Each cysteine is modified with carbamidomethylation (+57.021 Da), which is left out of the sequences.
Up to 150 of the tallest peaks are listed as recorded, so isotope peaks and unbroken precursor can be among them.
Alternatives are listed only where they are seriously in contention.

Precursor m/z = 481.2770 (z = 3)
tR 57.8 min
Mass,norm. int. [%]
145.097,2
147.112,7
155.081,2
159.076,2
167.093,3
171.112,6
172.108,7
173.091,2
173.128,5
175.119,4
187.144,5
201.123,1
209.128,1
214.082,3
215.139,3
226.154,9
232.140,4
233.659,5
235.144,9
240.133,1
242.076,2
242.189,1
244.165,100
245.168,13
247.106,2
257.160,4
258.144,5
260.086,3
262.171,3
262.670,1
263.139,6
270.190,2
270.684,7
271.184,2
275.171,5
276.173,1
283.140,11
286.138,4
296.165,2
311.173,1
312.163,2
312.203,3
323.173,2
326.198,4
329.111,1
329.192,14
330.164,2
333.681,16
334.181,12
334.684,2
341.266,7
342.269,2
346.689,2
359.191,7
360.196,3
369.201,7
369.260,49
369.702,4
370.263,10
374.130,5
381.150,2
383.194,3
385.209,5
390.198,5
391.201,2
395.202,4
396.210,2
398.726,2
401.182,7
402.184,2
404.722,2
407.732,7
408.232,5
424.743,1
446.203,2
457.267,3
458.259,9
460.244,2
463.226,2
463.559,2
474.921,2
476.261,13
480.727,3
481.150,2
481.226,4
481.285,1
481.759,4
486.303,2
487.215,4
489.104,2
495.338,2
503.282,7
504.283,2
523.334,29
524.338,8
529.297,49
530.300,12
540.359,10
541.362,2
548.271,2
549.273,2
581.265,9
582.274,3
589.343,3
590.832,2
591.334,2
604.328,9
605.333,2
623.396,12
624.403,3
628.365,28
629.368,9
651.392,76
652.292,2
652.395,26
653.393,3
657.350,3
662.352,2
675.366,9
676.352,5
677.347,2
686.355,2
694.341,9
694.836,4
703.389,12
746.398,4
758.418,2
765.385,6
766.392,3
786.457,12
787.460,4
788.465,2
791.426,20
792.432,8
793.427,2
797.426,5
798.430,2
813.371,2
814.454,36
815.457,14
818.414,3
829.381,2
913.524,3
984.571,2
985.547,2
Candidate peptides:
* RIVPGQYVAVDPK, 99%
Modified residues: none
Molecular formula: C66H108N18O18
Monoisotopic mass: 1440.8089 Da
Precursor mass error: +0.2 ppm
Bond coverage: 11 of 12
Neutral mass: 1440.809 Da
Residues whose order the peaks leave open: R1-I2
Marked peaks:
147.11,y_1
155.08,int. PG
171.11,int. VA
226.15,y_2-H2O
233.66,b_4 2+
235.14,int. YV-CO
244.17,y_2
245.17,y_2 M+1
262.17,b_5 2+
262.67,b_5 2+ M+1
263.14,int. YV
270.19,b_2
283.14,int. PGQ
286.14,int. AVD
326.20,b_6 2+
341.27,a_3
342.27,a_3 M+1
359.19,y_3
360.20,y_3 M+1
369.26,b_3
370.26,b_3 M+1
383.19,int. AVDP
385.21,int. VAVD
398.73,b_7-H2O 2+
407.73,b_7 2+
408.23,b_7 2+ M+1
446.20,int. PGQY
457.27,b_8 2+
458.26,y_4
460.24,y_8 2+
495.34,a_5
523.33,b_5
524.34,b_5 M+1
529.30,y_5
530.30,y_5 M+1
590.83,b_11-H2O 2+
591.33,b_11-H2O 2+ M+1
623.40,a_6
624.40,a_6 M+1
628.37,y_6
629.37,y_6 M+1
651.39,b_6
652.40,b_6 M+1
653.39,b_6 M+2
786.46,a_7
787.46,a_7 M+1
788.47,a_7 M+2
791.43,y_7
792.43,y_7 M+1
797.43,b_7-NH3
798.43,b_7-NH3 M+1
814.45,b_7
815.46,b_7 M+1
913.52,b_8

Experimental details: Sample from Arabidopsis thaliana. Digestion of the proteins employed trypsin.